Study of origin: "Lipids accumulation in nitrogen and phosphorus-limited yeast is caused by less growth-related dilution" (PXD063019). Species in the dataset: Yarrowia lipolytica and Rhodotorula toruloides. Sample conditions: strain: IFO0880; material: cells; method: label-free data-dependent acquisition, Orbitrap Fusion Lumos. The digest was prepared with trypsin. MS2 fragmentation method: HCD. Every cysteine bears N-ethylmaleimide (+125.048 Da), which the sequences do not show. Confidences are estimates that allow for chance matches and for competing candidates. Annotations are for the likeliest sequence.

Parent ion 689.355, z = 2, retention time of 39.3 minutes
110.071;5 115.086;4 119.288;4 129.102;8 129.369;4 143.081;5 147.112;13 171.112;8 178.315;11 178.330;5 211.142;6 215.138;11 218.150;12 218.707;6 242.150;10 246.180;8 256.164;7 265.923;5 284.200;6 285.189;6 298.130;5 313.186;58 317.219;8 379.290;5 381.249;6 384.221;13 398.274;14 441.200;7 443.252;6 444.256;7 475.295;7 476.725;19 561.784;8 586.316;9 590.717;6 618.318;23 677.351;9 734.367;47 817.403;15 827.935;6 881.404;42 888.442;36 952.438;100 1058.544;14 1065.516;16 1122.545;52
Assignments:
m/z 952.44: y10+
m/z 313.19: b4+
m/z 1122.55: y12+
m/z 734.37: y8+
m/z 881.40: y9+
m/z 888.44: y10-CH4SO+
m/z 618.32: y13++
m/z 476.73: y10++
m/z 1065.52: y11+
m/z 817.40: y9-CH4SO+
m/z 1058.54: y12-CH4SO+
m/z 147.11: y1+
m/z 218.15: y2+
m/z 242.15: internal-AIG
m/z 677.35: y7+
m/z 586.32: y13-CH4SO++
m/z 129.10: y1-H2O+
m/z 317.22: y3+
m/z 171.11: internal-IG
m/z 561.78: y12++
m/z 441.20: y9++
m/z 256.16: b3+
m/z 285.19: a4+
m/z 143.08: b2+
m/z 115.09: a2+
Sequence: AAIGIAM(+15.99)GSGTDVAK
How sure: 0.99
Competing matches: none found
Modifications: oxidation on M7
Molecular formula: C57H100N16O21S
Share of listed intensity explained: 79%
Cleavages seen: 10 of 14
Observed mass: 1376.695 Da
Order taken from the database: S9-D12